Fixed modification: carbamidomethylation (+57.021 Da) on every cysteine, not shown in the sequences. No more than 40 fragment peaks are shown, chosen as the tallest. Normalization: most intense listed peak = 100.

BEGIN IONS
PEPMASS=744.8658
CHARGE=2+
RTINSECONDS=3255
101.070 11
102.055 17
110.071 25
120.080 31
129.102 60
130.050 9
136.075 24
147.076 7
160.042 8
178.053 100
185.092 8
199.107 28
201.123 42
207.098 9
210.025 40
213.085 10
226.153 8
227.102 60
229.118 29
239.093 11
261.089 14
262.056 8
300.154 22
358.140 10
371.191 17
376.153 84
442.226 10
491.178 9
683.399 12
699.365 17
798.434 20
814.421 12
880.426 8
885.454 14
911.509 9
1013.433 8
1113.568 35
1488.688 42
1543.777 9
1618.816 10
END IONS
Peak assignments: 376.15 y3, 491.18 y4, 229.12 b2, 300.15 b3, 371.19 b4, 442.23 b5, 699.37 b7, 798.43 b8, 911.51 b9, 1113.57 b11, 261.09 y2-H2O, 358.14 y3-H2O, 201.12 a2, 102.06 imm E
First choice: DIAAAKEVLSDPEM
Confidence: very strong
Modified residues: none; Molecular formula: C63H105N15O24S; Precursor error: -0.5 ppm; Share of listed intensity explained: 37%; Cleavages seen: 9 of 13; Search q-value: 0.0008; Precursor neutral mass: 1487.717 Da

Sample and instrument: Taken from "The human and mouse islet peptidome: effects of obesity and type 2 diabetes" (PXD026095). The study's record names Homo sapiens and Mus musculus. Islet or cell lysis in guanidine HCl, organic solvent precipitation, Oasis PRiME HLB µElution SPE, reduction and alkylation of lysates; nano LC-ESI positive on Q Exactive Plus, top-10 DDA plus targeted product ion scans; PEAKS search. Protease: none.